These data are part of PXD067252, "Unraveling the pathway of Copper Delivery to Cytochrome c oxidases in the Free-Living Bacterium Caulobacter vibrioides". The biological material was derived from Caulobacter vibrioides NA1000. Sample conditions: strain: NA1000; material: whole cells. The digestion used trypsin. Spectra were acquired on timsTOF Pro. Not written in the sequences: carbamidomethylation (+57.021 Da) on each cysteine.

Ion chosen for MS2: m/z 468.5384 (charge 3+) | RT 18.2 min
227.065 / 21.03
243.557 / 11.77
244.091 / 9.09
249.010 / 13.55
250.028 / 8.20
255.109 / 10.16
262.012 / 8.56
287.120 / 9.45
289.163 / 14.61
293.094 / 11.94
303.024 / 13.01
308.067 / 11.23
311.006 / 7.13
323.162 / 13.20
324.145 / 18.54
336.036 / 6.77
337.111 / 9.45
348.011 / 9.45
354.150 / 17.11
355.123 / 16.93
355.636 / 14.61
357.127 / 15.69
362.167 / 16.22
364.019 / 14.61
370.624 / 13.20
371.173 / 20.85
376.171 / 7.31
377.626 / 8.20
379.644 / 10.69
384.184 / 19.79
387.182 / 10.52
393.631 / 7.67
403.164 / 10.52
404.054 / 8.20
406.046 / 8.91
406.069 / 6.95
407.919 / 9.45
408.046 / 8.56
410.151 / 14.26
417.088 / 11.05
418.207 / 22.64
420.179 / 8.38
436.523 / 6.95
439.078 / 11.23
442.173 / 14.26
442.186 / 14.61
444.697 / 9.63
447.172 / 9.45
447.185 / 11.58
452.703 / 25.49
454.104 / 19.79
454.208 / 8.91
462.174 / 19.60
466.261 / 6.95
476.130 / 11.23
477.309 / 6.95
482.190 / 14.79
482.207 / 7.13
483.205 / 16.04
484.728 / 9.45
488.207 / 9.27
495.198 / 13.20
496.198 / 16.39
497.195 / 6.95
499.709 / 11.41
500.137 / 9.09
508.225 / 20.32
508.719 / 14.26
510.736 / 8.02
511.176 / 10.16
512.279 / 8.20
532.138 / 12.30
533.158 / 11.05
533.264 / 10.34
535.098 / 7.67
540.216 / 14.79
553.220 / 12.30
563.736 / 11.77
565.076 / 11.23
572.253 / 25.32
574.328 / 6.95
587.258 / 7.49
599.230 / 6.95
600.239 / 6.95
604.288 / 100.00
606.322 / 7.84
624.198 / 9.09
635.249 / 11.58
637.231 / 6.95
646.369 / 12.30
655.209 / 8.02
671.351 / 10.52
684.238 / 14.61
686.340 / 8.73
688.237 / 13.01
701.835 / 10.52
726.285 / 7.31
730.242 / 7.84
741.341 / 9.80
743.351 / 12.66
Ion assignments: b2-NH3 (227.065), b2 (244.091), y2 (289.163), b3-NH3 (355.123), y5-H2O++ (362.167), y5++ (371.173), y3 (418.207), y6++ (452.703), b4-H2O (482.207), y7-NH3++ (508.225), y8-NH3++ (572.253), y4-NH3 (587.258), y4 (604.288), y5 (741.341)
Assignment: QDQQYHWENR, very strong, 99%
Molecular formula: C60H82N20O20
Monoisotopic mass: 1402.6014 Da
Backbone bonds with an ion: 6 of 9
Neutral mass: 1402.593 Da